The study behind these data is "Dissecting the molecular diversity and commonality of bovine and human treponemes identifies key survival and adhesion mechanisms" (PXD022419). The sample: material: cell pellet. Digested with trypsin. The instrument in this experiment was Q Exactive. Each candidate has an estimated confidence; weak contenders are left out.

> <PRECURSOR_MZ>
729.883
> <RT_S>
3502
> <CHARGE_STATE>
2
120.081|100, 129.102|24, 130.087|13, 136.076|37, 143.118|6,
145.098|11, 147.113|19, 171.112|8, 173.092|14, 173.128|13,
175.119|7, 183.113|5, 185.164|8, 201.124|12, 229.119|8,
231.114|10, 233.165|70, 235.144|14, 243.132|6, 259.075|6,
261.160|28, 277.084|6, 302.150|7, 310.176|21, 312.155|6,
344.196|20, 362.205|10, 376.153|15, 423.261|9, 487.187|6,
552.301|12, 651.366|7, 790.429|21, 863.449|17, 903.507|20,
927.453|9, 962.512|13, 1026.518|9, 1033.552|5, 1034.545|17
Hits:
- LFTAVEM[+15.9949]VELYK	99%
Mods: oxidation on M7
Intensity explained: 77%
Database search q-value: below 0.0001
Neutral mass: 1457.751 Da
Peak labels:
- y1, 147.11
- y2, 310.18
- y3, 423.26
- y4, 552.30
- y5, 651.37
- y7, 927.45
- y8, 1026.52
- b2, 261.16
- b3, 362.21
- y1-H2O, 129.10
- y1-NH3, 130.09
- y7-CH4SO, 863.45
- y9-CH4SO, 1033.55
- b3-H2O, 344.20
- a2, 233.17
- internal-AV-CO, 143.12
- internal-TA-CO, 145.10
- internal-AV, 171.11
- internal-TA, 173.09
- internal-VE-CO, 201.12
- internal-VE, 229.12
- internal-EL, 243.13
- internal-EM[+15.9949]-H2O, 259.08
- internal-EM[+15.9949], 277.08
- internal-VEM[+15.9949], 376.15
- imm. F, 120.08
- imm. Y, 136.08